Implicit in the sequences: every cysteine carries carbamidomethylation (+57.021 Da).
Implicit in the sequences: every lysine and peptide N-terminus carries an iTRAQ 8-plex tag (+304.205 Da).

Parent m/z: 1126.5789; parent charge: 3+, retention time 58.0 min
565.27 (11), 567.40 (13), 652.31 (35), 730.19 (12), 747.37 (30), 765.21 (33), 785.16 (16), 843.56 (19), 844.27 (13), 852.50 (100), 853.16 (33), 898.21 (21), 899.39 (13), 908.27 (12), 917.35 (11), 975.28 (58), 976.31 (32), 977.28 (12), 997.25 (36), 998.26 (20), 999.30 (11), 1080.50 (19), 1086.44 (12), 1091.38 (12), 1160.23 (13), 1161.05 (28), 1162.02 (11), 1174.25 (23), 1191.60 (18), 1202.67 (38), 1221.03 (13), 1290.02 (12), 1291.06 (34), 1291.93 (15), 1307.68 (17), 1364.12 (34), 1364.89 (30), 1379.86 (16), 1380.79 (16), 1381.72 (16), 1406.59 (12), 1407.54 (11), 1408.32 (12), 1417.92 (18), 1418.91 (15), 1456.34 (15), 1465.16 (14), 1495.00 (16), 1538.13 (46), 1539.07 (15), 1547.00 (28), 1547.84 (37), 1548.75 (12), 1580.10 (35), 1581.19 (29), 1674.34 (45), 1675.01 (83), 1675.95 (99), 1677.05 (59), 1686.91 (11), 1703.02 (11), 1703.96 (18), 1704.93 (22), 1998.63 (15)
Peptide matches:
  YVW(+31.99)LVYEQEQPLNCDEPILSNK 0.90
Elemental formula: C138[13C]14H233N35[15N]2O47S; Precursor error: +1.1 ppm; Matched intensity: 33%; Source protein: Phosphatidylethanolamine-binding protein 1 (Pebp1, P31044); Neutral mass: 3376.715 Da
Annotated peaks:
565.27  y2
652.31  y3
765.21  y4
975.28  y6
747.37  y10++
852.50  y12++
785.16  b3
898.21  b4
997.25  b5
1160.23  b6
1674.34  b10
1998.63  b13
1364.12  b19++
1086.44  y7-H2O
899.39  b4 13C
976.31  y6 13C
998.26  b5 13C

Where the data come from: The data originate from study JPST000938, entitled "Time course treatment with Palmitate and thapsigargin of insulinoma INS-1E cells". The sample originates from Rattus rattus. Sample conditions: material: INS-1E insulinoma cells; strain: INS-1E. Digestion protease: trypsin. The instrument in this experiment was LTQ Orbitrap Velos; ions were fragmented by CID. Low-resolution MS/MS; allow 0.5 m/z on fragment masses.